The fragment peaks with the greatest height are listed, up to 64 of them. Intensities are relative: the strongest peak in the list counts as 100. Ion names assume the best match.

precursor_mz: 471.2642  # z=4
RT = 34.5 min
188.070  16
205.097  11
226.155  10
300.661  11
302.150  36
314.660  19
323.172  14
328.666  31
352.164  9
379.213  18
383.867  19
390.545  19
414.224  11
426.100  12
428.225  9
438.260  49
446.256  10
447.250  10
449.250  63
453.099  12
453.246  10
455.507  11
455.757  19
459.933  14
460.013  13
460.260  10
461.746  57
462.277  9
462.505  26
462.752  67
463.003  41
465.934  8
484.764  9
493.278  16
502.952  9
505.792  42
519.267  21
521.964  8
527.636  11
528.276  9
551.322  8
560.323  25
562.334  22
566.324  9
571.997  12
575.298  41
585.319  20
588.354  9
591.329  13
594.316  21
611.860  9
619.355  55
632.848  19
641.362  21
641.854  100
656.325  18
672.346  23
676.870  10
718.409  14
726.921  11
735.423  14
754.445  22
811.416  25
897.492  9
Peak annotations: y1 +W at 205.097, y2 +P at 302.150, y5 +NKQ at 672.346, y7 +PK at 897.492, y7 2+ at 449.250, y8 2+ +L at 505.792, y9 2+ +L at 562.334, y10 2+ +N at 619.355, y11 2+ +D at 676.870, y14 3+ +KC(cam)I at 585.319, b5 2+ at 323.172, b8 2+ +NLL at 493.278, b12 2+ at 726.921, b13 3+ +Q at 527.636, b5-NH3 2+ at 314.660, b7-NH3 2+ at 428.225, b8-NH3 2+ at 484.764, b12-NH3 2+ at 718.409
Ranking: {"KKC(cam)IDNLLPKNKQPW": "99%"}
Mods: carbamidomethylation on C3; Calculated mass: 1881.0295 Da; Order taken from the database: K2-I4, P9-K10, N11-K12

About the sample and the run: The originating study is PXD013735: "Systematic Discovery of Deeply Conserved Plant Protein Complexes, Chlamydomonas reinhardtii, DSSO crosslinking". The origin of the sample is Chlamydomonas reinhardtii. Sample conditions: run type: fraction series; strain: UTEX 90; material: whole-cell native extract; treatment: DSSO crosslinking (0.5 mM, 1 hour); extract: size exclusion chromatography fraction of native extract; fraction: SEC fraction 6. Proteins were digested with chymotrypsin. Which instrument and fragmentation? Orbitrap Fusion Lumos and CID.